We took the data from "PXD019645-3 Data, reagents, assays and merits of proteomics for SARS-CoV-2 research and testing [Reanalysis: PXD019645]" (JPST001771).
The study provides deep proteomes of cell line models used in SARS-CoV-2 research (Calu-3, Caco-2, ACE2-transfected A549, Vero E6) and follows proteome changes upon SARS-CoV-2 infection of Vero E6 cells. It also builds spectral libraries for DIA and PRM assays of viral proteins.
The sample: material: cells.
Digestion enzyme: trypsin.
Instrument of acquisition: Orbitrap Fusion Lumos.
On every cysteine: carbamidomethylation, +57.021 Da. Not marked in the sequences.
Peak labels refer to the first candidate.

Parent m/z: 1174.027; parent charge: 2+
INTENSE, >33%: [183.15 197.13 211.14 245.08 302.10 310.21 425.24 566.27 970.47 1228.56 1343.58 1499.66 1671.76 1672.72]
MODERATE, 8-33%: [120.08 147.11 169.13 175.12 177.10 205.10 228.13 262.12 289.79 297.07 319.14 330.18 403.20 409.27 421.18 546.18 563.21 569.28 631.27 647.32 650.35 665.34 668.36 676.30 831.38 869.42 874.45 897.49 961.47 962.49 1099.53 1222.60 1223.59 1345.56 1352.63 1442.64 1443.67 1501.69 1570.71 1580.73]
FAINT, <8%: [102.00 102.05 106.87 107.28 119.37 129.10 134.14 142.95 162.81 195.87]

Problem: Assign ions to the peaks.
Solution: 175.12 [y1 +R]; 403.20 [y4 +GGN]; 566.27 [y5 +Y]; 665.34 [y6 +V]; 869.42 [y8 +GF]; 970.47 [y9 +T]; 1099.53 [y10 +E]; 1228.56 [y11 +E]; 1343.58 [y12 +D]; 1442.64 [y13 +V]; 1499.66 [y14 +G]; 1570.71 [y15 +A]; 1671.76 [y16 +T]; 245.08 [b2 +DE]; 302.10 [b3 +G]; 563.21 [b5 +FN]; 676.30 [b6 +I]; 546.18 [b5-NH3]; 177.10 [internal GF-CO]; 205.10 [internal GF]; 228.13 [internal NI]; 262.12 [internal FN]; 319.14 [internal GFN]; 102.05 [immonium E]; 120.08 [immonium F]

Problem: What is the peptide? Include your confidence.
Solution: DEGFNITAGVDEETGFVYGGNR, probability 0.99

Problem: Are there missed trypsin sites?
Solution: No, none.